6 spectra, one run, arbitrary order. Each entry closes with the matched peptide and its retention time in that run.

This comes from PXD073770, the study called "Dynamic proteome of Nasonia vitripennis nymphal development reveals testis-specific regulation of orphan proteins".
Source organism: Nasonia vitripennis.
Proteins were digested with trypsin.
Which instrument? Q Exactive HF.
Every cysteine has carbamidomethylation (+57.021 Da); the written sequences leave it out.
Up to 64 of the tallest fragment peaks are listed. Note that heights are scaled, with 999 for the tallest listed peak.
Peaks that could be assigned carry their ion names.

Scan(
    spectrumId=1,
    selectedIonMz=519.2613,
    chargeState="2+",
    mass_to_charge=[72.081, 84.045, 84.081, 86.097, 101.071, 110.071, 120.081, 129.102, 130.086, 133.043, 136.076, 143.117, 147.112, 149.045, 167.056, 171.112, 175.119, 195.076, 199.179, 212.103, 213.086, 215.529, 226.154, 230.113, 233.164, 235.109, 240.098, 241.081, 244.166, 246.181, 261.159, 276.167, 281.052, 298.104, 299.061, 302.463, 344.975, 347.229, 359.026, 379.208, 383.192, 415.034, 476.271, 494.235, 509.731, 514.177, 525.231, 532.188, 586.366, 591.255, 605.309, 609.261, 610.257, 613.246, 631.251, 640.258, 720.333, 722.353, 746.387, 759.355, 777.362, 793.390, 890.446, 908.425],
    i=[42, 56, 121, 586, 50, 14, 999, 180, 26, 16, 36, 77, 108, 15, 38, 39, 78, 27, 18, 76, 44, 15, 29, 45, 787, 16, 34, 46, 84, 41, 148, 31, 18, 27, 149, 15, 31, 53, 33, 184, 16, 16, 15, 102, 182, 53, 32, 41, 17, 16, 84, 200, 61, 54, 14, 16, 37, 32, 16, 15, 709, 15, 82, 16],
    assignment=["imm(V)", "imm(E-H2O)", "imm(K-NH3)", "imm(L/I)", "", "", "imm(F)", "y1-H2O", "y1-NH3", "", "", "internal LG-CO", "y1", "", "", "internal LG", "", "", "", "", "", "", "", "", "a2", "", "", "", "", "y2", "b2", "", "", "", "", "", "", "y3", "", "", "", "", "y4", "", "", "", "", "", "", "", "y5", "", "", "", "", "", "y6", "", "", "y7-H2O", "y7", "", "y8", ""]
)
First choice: FLGDEETVK [99%]
RT (min): 37.3

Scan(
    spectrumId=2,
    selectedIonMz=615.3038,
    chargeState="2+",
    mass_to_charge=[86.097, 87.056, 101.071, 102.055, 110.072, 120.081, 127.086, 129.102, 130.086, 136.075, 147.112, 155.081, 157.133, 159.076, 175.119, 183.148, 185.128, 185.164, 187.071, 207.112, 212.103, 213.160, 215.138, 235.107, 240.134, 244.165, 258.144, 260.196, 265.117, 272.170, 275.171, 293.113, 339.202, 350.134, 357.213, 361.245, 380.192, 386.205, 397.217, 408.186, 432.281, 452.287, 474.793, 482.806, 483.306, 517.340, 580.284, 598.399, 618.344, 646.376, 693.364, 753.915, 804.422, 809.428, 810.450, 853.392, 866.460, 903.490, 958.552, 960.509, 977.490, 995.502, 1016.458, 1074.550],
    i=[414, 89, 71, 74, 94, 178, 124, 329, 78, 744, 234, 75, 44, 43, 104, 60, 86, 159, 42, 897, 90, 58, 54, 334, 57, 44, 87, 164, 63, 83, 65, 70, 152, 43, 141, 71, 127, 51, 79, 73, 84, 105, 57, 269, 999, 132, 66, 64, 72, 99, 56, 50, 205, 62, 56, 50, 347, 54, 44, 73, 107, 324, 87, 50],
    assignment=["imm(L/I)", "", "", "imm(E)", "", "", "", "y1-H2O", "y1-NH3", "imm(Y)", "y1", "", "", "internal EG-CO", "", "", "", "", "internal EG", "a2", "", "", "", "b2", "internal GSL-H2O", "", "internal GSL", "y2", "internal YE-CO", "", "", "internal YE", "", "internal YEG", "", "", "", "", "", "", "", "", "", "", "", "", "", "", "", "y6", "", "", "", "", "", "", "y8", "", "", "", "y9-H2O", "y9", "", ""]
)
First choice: AYEGYEGSLLK [99%]
RT (min): 50.4

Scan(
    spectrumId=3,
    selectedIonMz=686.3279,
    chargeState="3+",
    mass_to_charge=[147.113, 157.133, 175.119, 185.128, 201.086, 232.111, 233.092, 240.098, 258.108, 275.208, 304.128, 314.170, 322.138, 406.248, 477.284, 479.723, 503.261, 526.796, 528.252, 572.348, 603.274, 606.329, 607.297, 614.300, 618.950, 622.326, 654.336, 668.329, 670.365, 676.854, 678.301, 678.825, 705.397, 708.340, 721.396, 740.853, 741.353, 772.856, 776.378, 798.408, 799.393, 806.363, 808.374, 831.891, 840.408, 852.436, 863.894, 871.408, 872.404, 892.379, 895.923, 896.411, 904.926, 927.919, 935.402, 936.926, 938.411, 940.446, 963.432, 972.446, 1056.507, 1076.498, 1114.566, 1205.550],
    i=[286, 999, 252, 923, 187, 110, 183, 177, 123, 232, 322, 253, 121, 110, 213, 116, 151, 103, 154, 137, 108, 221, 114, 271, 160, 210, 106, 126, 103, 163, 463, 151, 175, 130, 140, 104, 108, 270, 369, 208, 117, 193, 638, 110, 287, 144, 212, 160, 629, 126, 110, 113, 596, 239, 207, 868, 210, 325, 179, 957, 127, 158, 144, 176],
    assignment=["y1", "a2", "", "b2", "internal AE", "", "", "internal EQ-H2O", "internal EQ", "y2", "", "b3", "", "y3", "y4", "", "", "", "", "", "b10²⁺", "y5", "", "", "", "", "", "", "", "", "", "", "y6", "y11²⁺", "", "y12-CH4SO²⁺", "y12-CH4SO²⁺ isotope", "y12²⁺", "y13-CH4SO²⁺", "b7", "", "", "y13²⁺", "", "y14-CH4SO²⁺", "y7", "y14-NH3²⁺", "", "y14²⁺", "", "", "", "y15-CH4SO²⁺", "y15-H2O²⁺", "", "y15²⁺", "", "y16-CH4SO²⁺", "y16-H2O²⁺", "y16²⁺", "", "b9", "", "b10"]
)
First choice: LAEQAERYDEM(+15.99)VEAMKK [99%]
RT (min): 36.9

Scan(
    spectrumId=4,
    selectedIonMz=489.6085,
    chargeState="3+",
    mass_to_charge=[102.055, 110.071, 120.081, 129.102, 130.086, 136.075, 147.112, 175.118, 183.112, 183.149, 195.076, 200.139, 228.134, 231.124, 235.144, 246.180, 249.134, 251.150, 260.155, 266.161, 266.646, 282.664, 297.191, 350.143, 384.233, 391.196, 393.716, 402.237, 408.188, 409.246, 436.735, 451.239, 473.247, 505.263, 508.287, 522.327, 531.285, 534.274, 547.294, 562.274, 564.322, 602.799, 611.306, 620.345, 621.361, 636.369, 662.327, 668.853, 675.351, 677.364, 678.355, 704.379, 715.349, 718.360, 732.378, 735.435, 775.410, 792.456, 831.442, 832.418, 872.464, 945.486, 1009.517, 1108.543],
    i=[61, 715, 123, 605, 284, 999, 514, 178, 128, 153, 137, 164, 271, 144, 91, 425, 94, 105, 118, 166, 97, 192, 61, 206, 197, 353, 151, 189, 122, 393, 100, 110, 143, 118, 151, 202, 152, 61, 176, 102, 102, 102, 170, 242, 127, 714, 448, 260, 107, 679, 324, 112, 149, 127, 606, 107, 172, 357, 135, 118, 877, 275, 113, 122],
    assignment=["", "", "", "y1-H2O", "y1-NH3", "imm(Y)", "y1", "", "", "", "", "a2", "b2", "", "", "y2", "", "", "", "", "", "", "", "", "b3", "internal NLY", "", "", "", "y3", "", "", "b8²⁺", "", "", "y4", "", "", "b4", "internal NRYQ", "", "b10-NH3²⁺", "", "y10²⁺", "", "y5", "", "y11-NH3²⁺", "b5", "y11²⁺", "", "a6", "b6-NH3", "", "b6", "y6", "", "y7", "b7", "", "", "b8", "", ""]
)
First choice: LNRYQGVNLYVK [99%]
RT (min): 41.0

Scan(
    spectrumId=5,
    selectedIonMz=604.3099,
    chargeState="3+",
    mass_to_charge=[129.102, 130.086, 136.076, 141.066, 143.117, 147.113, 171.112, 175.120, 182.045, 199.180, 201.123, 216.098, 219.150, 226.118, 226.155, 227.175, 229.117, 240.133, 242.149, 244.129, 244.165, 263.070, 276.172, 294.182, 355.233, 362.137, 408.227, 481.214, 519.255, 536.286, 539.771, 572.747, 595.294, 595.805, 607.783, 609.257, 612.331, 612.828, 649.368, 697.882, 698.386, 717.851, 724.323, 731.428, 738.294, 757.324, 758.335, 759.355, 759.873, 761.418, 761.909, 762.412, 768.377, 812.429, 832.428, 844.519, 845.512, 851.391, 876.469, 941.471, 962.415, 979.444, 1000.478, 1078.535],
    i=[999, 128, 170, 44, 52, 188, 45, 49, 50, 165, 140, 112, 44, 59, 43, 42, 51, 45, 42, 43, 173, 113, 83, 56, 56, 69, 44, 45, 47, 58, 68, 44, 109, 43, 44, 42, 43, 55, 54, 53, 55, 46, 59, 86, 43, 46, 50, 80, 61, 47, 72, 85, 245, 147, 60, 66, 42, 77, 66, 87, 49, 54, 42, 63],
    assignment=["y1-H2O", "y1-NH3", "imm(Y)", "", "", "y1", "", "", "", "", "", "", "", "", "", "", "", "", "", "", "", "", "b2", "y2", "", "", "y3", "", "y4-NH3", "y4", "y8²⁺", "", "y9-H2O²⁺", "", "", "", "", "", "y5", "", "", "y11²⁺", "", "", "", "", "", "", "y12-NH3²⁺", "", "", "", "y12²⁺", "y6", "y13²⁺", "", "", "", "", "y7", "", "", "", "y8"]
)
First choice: FKTNLEHEYIQNFK [99%]
RT (min): 44.3

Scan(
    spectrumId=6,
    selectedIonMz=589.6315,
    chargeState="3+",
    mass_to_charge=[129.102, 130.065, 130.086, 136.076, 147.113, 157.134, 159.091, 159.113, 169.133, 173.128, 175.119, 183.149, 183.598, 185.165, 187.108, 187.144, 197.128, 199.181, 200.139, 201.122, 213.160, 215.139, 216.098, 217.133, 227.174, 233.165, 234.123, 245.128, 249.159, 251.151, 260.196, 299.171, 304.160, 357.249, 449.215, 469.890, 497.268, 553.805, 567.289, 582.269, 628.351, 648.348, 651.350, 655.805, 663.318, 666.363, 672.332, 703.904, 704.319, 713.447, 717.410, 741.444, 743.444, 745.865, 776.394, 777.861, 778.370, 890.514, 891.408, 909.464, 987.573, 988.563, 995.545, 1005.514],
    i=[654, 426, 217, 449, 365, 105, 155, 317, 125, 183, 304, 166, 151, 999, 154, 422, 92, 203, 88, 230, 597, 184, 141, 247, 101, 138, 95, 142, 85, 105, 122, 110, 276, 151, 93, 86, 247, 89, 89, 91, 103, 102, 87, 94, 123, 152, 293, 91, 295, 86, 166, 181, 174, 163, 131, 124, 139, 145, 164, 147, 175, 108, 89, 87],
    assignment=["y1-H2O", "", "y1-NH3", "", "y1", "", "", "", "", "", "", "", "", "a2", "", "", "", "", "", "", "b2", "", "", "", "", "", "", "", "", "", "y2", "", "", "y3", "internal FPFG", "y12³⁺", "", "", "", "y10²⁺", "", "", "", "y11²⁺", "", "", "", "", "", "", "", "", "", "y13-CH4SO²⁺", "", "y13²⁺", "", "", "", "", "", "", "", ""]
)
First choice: VLFPFGFHCTGM(+15.99)PIK [99%]
RT (min): 71.6